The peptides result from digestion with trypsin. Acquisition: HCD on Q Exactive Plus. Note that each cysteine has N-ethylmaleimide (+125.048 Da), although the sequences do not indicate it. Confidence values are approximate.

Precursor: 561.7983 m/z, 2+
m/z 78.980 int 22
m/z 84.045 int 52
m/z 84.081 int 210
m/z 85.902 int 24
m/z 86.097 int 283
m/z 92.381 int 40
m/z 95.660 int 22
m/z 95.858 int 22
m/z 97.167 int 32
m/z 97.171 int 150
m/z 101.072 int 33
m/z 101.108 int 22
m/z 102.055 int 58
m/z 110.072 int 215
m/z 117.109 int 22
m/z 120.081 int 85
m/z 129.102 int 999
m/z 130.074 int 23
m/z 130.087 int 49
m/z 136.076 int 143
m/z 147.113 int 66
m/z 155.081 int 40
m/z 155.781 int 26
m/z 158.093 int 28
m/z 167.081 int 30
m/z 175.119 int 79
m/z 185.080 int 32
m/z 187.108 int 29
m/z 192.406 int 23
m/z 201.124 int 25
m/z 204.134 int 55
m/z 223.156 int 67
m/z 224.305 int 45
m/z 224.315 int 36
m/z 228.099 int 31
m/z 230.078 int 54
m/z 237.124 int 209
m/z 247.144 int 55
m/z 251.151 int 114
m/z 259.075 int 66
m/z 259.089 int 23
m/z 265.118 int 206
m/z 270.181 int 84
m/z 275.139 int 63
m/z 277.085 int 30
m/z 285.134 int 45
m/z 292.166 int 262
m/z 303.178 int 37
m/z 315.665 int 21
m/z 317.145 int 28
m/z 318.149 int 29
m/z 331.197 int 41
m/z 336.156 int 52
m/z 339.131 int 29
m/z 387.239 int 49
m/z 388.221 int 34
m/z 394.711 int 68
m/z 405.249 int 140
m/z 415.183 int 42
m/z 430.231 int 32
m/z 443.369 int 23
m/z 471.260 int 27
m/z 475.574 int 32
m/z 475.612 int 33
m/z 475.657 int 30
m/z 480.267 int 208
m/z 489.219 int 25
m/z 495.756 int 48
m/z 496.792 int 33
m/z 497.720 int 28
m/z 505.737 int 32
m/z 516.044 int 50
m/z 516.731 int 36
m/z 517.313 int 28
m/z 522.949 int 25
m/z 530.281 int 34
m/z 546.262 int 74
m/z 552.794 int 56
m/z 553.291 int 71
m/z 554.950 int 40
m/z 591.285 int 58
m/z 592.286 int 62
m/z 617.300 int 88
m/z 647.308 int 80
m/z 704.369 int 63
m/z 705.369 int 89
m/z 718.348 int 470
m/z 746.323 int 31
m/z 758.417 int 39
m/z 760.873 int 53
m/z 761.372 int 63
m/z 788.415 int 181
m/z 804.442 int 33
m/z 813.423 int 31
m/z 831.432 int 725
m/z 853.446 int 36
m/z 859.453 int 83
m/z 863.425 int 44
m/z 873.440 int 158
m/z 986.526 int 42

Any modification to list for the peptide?
Negative.

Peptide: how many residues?
Residue count: 10.

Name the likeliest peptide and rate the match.
YKLTANEGAR
ID confidence: 0.99
Other candidates: none

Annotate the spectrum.
84.045 Imm-E-H2O, 84.081 Imm-K-NH3, 86.097 Imm-L/I, 101.108 Imm-K, 102.055 Imm-E, 136.076 Imm-Y, 158.093 y1-NH3, 175.119 y1, 275.139 b2-NH3, 292.166 b2, 303.178 y3, 387.239 b3-H2O, 388.221 b3-NH3, 405.249 b3, 471.260 y9-H2O(2+), 480.267 y9(2+), 546.262 y5, 552.794 p-H2O(2+), 553.291 p-NH3(2+), 617.300 y6, 718.348 y7, 813.423 y8-H2O, 831.432 y8

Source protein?
Lethal(2) giant larvae protein (l(2)gl, P08111), residues 835 to 844.

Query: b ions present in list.
b2 and b3.